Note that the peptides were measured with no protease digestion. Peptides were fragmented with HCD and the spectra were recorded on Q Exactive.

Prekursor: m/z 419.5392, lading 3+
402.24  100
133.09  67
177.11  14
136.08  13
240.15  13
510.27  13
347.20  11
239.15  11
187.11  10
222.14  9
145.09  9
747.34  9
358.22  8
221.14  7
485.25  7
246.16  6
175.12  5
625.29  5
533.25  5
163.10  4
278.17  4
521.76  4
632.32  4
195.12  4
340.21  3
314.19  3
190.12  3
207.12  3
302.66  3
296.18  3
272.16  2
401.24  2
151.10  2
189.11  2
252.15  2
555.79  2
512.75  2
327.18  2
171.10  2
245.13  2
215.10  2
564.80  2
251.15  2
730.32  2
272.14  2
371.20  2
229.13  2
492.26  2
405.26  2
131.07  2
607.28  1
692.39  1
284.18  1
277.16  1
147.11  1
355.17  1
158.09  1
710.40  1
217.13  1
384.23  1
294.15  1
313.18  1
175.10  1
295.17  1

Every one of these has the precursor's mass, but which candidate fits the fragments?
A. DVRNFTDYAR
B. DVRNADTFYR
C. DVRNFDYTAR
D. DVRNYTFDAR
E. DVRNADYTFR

Option C, DVRNFDYTAR. b and y ions matched to peaks: 8 for A, 5 for B, 11 for C, 6 for D and 5 for E.

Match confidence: 99%
Identified fragments: Imm-Y at 136.08 | y1-NH3 at 158.09 | y1 at 175.12 | a2 at 187.11 | b2 at 215.10 | y2-NH3 at 229.13 | y2 at 246.16 | y3 at 347.20 | b3 at 371.20 | b4 at 485.25 | y4-H2O at 492.26 | y4 at 510.27 | y8-H2O^2 at 512.75 | y8^2 at 521.76 | int RNFD at 533.25 | y5-H2O at 607.28 | y5 at 625.29 | b5 at 632.32 | b6-NH3 at 730.32 | b6 at 747.34